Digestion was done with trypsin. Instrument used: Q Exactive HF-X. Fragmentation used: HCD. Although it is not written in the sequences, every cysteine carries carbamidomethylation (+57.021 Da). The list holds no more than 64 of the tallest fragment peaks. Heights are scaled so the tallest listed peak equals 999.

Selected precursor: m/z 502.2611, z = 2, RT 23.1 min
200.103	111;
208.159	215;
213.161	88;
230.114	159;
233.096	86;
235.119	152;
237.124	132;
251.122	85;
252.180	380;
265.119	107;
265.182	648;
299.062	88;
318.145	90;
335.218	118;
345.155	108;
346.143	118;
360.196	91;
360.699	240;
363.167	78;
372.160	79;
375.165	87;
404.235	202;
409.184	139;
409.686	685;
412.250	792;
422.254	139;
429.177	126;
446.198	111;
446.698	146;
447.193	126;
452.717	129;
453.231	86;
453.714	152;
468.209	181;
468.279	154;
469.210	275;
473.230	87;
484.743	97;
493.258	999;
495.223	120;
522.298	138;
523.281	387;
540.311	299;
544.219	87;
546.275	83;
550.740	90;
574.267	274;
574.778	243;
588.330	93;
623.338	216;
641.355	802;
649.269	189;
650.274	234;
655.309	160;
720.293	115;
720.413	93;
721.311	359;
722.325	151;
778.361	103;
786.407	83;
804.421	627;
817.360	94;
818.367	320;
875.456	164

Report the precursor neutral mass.
From (m/z − 1.00728) × 2 we get 1002.508 Da.

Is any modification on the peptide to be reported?
Yes, list a SILAC label on K9.

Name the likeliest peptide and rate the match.
QAYTQFGGK(+4.03) (confidence 99%)

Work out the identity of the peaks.
493.258 = prec-H2O^2+ | 641.355 = y6 | 412.250 = y4 | 265.182 = y3 | 804.421 = y7 | 523.281 = y5-NH3 | 540.311 = y5 | 574.267 = b5-H2O | 208.159 = y2 | 875.456 = y8 | 230.114 = internal TQ | 237.124 = internal YT-CO | 447.193 = b4-NH3 | 346.143 = b3-NH3 | 200.103 = b2 | 345.155 = b3-H2O | 265.119 = internal YT | 786.407 = y7-H2O | 363.167 = b3